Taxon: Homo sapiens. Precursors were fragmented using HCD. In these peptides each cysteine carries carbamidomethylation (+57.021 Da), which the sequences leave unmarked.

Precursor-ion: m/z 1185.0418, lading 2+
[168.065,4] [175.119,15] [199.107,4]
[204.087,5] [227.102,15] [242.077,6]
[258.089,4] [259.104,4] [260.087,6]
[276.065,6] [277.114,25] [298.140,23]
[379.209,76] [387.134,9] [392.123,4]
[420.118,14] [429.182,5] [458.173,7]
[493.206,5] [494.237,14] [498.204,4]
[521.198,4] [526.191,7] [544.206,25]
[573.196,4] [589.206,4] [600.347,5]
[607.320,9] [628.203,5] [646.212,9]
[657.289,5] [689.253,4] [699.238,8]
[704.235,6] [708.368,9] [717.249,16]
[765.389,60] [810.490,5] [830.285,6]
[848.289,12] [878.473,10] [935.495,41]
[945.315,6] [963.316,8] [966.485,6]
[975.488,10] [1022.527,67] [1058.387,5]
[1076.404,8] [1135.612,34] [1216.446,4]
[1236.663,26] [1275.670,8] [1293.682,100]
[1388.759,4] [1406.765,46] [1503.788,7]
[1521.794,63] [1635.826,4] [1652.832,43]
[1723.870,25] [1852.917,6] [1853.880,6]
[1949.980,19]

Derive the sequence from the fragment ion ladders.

The 2+ precursor ion, m/z 1185.0418, has neutral mass 2368.069 Da.

The y series goes from the C-terminus, and its starting value is water plus a proton (19.018):
y1 175.119: +156.101 = R
y3 379.209: +204.090 = a gap that fits F + G (order open)
y4 494.237: +115.028 = D
y5 607.320: +113.083 = L/I
y6 708.368: +101.048 = T
y7 765.389: +57.021 = G
y8 878.473: +113.084 = L/I
y9 935.495: +57.022 = G
y10 1022.527: +87.032 = S
y11 1135.612: +113.085 = L/I
y12 1236.663: +101.051 = T
y13 1293.682: +57.019 = G
y14 1406.765: +113.083 = L/I
y15 1521.794: +115.029 = D
y16 1652.832: +131.038 = M
y17 1723.870: +71.038 = A
y18 1852.917: +129.047 = E
y19 1949.980: +97.063 = P
Subtract the last y ion from the whole peptide (MH+): 419.10 = an unassigned stretch

The b ladder begins at 1.007 (a proton) and is read from the N-terminus:
b(n) 260.087: +259.080 = a gap that fits C(+57.02) + V, or M + Q (order open)
b(n) 420.118: +160.031 = C(+57.02)
b(n) 646.212: +226.094 = a gap that fits E + P (order open)
b(n) 717.249: +71.037 = A
b(n) 848.289: +131.040 = M
b(n) 963.316: +115.027 = D
b(n) 1076.404: +113.088 = L/I

Together the steps give (259.080 Da)CPEAMDLGTLSGLGTLD(204.090 Da)R, with each open stretch written as its mass. Read L as L or I.

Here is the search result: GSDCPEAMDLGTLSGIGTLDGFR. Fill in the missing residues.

259.080 Da is GSD, whose residues add up to 259.080.
204.090 Da is GF, whose residues add up to 204.090.
Its calculated mass is 2368.068 Da, and the precursor gives 2368.069.

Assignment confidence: near certain
Annotation:
y1: 175.119
y3: 379.209
y4: 494.237
y5: 607.320
y6: 708.368
y7: 765.389
y8: 878.473
y9: 935.495
y10: 1022.527
y11: 1135.612
y12: 1236.663
y13: 1293.682
y14: 1406.765
y15: 1521.794
y16: 1652.832
y17: 1723.870
y18: 1852.917
y19: 1949.980
y19++: 975.488
b3: 260.087
b4: 420.118
b6: 646.212
b7: 717.249
b8: 848.289
b9: 963.316
b10: 1076.404
y13-H2O: 1275.670
y14-H2O: 1388.759
y15-H2O: 1503.788
y19-H2O++: 966.485
b3-H2O: 242.077
b6-H2O: 628.203
b7-H2O: 699.238
b8-H2O: 830.285
b9-H2O: 945.315
b10-H2O: 1058.387
a4: 392.123
a7: 689.253
int PE-CO: 199.107
int PE: 227.102
int CP: 258.089
int DC: 276.065
int PEA: 298.140
int CPE: 387.134
int PEAM: 429.182
int CPEA: 458.173
int PEAMD: 544.206
int PEAMDL: 657.289